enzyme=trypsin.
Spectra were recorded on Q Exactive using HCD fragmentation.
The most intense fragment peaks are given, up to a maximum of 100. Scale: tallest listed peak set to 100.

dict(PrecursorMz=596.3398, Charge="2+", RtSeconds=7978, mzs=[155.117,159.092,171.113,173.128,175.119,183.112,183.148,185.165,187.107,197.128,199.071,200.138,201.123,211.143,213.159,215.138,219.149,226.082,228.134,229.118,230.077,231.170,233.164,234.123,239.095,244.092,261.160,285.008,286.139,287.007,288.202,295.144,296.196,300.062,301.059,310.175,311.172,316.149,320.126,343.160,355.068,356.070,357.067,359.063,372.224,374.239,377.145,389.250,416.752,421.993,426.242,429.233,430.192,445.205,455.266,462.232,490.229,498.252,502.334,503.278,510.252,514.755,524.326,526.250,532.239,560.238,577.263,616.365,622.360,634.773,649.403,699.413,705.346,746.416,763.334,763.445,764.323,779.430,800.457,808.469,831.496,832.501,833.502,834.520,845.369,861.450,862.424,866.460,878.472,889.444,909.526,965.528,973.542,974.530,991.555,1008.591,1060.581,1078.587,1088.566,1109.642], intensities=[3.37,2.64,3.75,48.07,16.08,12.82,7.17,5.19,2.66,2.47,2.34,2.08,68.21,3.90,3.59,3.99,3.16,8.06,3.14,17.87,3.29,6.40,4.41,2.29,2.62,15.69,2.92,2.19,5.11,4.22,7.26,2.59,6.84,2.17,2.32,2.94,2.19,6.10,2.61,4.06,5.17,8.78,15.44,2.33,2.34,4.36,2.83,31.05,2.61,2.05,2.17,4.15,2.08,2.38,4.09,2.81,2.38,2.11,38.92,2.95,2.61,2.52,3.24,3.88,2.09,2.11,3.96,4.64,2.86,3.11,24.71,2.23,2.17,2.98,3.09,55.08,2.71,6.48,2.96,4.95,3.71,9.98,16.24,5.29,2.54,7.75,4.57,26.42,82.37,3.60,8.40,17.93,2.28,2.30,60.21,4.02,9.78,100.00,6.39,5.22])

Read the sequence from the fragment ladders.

The precursor sits at m/z 596.3398 with charge 2+, so the neutral mass is 1190.665 Da.

The y ions, taken from the C-terminus, build up from water plus a proton (19.018):
y1 175.119: +156.101 = R
y2 288.202: +113.083 = L/I
y3 389.250: +101.048 = T
y4 502.334: +113.084 = L/I
y5 649.403: +147.069 = F
y6 763.445: +114.042 = N
y7 878.472: +115.027 = D
y8 991.555: +113.083 = L/I
y9 1078.587: +87.032 = S
From the final y ion to the full peptide (MH+): 113.09 = L/I

b-ion series, N-terminus onward, starting at 1.007 (a proton):
b2 201.123: +200.116 = possibly L/I + S, or T + V (order not shown)
b4 429.233: +228.110 = possibly D + L/I, or E + V, or M + P (order not shown)

We match the spectrum to ISLDNFITLR, calculated mass 1190.666 Da. These steps cannot tell L from I.

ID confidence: 99%
Interpreted peaks: 175.119 [y1] | 288.202 [y2] | 389.250 [y3] | 502.334 [y4] | 649.403 [y5] | 763.445 [y6] | 878.472 [y7] | 991.555 [y8] | 1078.587 [y9] | 201.123 [b2] | 429.233 [b4] | 372.224 [y3-NH3] | 746.416 [y6-NH3] | 861.450 [y7-NH3] | 973.542 [y8-H2O] | 974.530 [y8-NH3] | 1060.581 [y9-H2O] | 183.112 [b2-H2O] | 296.196 [b3-H2O] | 526.250 [b5-NH3] | 173.128 [a2] | 197.128 [int(IT-H2O)] | 215.138 [int(IT)] | 230.077 [int(DN)] | 233.164 [int(FI-CO)] | 261.160 [int(FI)] | 316.149 [int(SLD)] | 343.160 [int(LDN)] | 377.145 [int(DNF)] | 430.192 [int(SLDN)] | 490.229 [int(LDNF)]
Likely also present: DIVSYIEGGIK (2+), giving 229.118 [b2] | 374.239 [y4] | 503.278 [y5] | 616.365 [y6] | 779.430 [y7] | 866.460 [y8] | 965.528 [y9]